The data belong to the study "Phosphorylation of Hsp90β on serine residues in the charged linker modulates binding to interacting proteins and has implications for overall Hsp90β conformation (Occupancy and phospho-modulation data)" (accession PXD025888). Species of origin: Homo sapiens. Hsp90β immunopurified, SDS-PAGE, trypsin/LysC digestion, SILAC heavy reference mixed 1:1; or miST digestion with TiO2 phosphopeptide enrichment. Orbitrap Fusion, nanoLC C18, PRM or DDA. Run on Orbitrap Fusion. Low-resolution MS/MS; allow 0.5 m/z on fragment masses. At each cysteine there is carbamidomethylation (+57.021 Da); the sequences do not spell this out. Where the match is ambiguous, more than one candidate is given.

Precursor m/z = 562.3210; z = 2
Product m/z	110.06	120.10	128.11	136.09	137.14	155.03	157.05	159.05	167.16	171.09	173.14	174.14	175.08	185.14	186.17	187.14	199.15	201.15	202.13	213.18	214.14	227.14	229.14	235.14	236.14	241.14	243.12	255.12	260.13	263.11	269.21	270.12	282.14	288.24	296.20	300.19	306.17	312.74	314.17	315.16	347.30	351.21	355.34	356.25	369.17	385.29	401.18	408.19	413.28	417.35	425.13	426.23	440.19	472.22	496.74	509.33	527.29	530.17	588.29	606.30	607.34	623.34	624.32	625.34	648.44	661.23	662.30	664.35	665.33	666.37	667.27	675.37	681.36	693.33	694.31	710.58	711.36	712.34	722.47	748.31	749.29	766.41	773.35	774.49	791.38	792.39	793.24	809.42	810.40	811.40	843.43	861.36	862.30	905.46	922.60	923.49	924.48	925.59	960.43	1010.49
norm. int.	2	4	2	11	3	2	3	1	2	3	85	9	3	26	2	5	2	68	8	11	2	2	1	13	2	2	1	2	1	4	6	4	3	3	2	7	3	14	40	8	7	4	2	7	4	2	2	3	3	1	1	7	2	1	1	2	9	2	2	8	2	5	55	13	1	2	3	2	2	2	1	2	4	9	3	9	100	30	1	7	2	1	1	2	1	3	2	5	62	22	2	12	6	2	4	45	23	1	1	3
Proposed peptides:
#1 SILVSPTGPSR[+10.0083]	99%
Mods: a heavy SILAC label on R11 | Calculated mass: 1122.6272 Da | Matched intensity: 73% | Bond coverage: 8 of 10 | Protein match: Ribosomal RNA processing protein 1 homolog B (RRP1B, Q14684) | Protein positions: 702-712 | Measured neutral mass: 1122.627 Da
Ion assignments:
185.14 y1
369.17 y3
426.23 y4
527.29 y5
624.32 y6
312.74 y6(2+)
711.36 y7
356.25 y7(2+)
810.40 y8
923.49 y9
201.15 b2
314.17 b3
413.28 b4
167.16 y1-H2O
351.21 y3-H2O
408.19 y4-H2O
509.33 y5-H2O
606.30 y6-H2O
693.33 y7-H2O
792.39 y8-H2O
296.20 b3-H2O
173.14 a2
385.29 a4
625.34 y6 13C
712.34 y7 13C
793.24 y8-H2O 13C
811.40 y8 13C
924.48 y9 13C